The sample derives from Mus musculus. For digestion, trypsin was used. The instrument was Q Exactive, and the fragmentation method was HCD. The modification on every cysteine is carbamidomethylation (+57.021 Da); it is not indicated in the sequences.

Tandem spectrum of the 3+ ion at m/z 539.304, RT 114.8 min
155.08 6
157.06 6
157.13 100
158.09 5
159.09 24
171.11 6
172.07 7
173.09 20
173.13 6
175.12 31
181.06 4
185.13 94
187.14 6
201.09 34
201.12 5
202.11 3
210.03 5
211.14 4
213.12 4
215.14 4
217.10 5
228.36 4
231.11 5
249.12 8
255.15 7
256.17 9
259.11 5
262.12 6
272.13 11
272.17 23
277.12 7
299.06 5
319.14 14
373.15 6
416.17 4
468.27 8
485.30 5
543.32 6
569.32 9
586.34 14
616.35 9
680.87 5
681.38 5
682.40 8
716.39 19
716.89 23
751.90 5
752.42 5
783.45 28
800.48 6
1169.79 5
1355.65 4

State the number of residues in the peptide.
The peptide is 15 residues long.

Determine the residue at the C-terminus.
R (arginine).

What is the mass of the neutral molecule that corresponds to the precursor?
1614.890 Da, the result of (m/z minus 1.00728) times 3.

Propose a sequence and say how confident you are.
LAAEFNGLTLTGRPR
Confidence: 99%

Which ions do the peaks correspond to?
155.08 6 none
157.06 6 none
157.13 100 a2
158.09 5 y1-NH3
159.09 24 none
171.11 6 int(GL)
172.07 7 int(NG)
173.09 20 int(AE-CO)
173.13 6 none
175.12 31 y1
181.06 4 none
185.13 94 b2
187.14 6 int(LT-CO)
201.09 34 int(AE)
201.12 5 none
202.11 3 none
210.03 5 none
211.14 4 none
213.12 4 none
215.14 4 int(LT)
217.10 5 none
228.36 4 none
231.11 5 none
249.12 8 int(EF-CO)
255.15 7 y2-NH3
256.17 9 b3
259.11 5 int(EF-H2O)
262.12 6 int(FN)
272.13 11 none
272.17 23 y2
277.12 7 int(EF)
299.06 5 none
319.14 14 int(FNG)
373.15 6 none
416.17 4 none
468.27 8 y4-NH3
485.30 5 y4
543.32 6 none
569.32 9 y5-NH3
586.34 14 y5
616.35 9 y11²⁺
680.87 5 y12²⁺
681.38 5 y12²⁺ M+1
682.40 8 y6-NH3
716.39 19 y13²⁺
716.89 23 y13²⁺ M+1
751.90 5 y14²⁺
752.42 5 none
783.45 28 y7-NH3
800.48 6 y7
1169.79 5 none
1355.65 4 none

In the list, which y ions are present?
y1, y2, y4, y5, y7, y11, y12, y13 and y14.